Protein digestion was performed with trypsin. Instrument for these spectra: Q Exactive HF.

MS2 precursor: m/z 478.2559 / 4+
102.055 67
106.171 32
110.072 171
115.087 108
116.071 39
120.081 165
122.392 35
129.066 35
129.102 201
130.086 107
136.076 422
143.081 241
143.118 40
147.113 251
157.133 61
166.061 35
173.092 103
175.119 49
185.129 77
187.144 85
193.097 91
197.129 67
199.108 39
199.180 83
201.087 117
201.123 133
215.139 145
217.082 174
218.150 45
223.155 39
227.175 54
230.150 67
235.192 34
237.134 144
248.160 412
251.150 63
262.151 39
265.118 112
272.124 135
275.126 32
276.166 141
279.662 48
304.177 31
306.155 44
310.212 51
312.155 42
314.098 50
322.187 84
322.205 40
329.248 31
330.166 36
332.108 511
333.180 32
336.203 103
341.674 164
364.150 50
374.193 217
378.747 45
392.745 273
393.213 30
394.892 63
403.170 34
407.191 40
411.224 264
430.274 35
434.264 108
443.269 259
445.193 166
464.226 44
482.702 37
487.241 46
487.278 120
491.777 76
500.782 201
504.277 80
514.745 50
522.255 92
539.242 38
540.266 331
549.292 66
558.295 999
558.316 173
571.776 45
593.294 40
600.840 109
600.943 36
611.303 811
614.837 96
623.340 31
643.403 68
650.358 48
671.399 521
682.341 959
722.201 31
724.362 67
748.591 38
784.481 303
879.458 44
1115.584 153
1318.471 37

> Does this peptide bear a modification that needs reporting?
None.

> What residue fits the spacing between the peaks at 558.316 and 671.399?
Observed difference: 113.083. Matching residue: leucine or isoleucine (L/I). Residue mass: 113.084.

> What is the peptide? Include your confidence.
* VHHIALLTDDIAAEYTK	near certain

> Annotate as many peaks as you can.
* 558.295 = b10++
* 682.341 = y6
* 611.303 = y5
* 671.399 = b6
* 332.108 = int TDD
* 136.076 = imm. Y
* 248.160 = y2
* 540.266 = y4
* 784.481 = b7
* 392.745 = b7++
* 411.224 = y3
* 443.269 = b8++
* 147.113 = y1
* 143.081 = int AA
* 374.193 = b3
* 500.782 = b9++
* 129.102 = y1-H2O
* 217.082 = int TD
* 558.316 = b5
* 110.072 = imm. H
* 445.193 = int LTDD
* 341.674 = y6++
* 1115.584 = b10
* 215.139 = int LT
* 237.134 = b2
* 272.124 = int AAE
* 487.278 = b4
* 201.087 = int AE
* 265.118 = int YT
* 434.264 = b8-H2O++
* 115.087 = int AA-CO
* 130.086 = y1-NH3
* 173.092 = int AE-CO
* 336.203 = b6++
* 614.837 = b11++
* 522.255 = y4-H2O
* 187.144 = int LT-CO
* 322.187 = int HIA
* 199.180 = int LL-CO
* 185.129 = int IA
* 491.777 = b9-H2O++
* 643.403 = a6
* 102.055 = imm. E
* 197.129 = int LT-H2O
* 230.150 = y2-H2O
* 549.292 = b10-H2O++
* 251.150 = int HI
* 157.133 = int IA-CO
* 227.175 = int LL
* 314.098 = int TDD-H2O
* 364.150 = int AEY
* 650.358 = b12++
* 279.662 = b5++
* 306.155 = y5++
* 312.155 = int LTD-H2O
* 593.294 = y5-H2O
* 223.155 = int HI-CO
* 116.071 = y2-NH3++
* 330.166 = int LTD
* 275.126 = int HH
* 393.213 = y3-H2O

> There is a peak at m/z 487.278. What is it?
m/z 487.278 is labelled b4, which refers to the first 4 residues (VHHI), charge 1+.

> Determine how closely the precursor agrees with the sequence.
A theoretical m/z of 478.2559 puts the error at 0.0 ppm.

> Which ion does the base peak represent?
m/z 558.295 is due to b10++, that is, the first 10 residues (VHHIALLTDD), charge 2+.